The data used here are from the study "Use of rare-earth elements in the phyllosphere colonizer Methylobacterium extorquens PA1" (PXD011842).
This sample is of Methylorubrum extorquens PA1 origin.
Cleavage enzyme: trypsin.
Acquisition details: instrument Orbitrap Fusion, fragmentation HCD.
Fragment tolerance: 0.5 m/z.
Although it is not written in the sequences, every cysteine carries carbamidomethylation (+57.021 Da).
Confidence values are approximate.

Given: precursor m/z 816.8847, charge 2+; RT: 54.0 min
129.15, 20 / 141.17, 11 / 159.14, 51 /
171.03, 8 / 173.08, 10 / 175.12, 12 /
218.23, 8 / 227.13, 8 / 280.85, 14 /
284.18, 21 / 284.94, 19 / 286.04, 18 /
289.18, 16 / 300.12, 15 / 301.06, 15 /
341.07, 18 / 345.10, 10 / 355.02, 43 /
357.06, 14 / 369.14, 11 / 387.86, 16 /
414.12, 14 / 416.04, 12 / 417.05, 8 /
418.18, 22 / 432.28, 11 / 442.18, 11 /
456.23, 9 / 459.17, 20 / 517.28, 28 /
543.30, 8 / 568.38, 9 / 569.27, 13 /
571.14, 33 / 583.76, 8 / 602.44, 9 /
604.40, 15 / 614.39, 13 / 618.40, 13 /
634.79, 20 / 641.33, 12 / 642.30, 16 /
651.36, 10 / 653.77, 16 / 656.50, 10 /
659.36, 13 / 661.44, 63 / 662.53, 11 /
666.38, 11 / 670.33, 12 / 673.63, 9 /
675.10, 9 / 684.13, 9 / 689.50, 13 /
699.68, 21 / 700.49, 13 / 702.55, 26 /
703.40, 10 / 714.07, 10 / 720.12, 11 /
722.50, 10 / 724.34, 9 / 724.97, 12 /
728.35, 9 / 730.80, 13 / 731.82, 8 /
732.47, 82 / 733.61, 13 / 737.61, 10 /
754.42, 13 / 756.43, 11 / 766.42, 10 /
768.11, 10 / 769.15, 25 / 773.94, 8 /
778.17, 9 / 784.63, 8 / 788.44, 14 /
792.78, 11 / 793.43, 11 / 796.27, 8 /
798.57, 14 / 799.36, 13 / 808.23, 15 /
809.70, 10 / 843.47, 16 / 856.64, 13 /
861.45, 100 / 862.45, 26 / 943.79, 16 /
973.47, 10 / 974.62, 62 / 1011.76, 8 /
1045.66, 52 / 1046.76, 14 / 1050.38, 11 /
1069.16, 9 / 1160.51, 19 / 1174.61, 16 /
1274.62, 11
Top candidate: ATWNDAIEAGSVENR [very high]
Modifications: none | Chemical formula: C68H105N21O26 | Calculated monoisotopic mass: 1631.7540 Da | Precursor mass error: +0.5 ppm | Matched intensity: 43% | Bond coverage: 13 of 14 | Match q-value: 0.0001 | Observed mass: 1631.755 Da | Residues the ladder does not order: A1-T2
Annotated peaks:
159.14: immonium W
173.08: b(2)
175.12: y(1)
289.18: y(2)
341.07: b(3)-18
418.18: y(3)
456.23: b(4)-17
517.28: y(4)
571.14: b(5)-17
604.40: y(5)
641.33: b(6)-18
642.30: b(6)-17
659.36: b(6)
661.44: y(6)
662.53: y(6) iso1
732.47: y(7)
733.61: y(7) iso1
754.42: b(7)-18
861.45: y(8)
862.45: y(8) iso1
974.62: y(9)
1045.66: y(10)
1046.76: y(10) iso1
1160.51: y(11)
1274.62: y(12)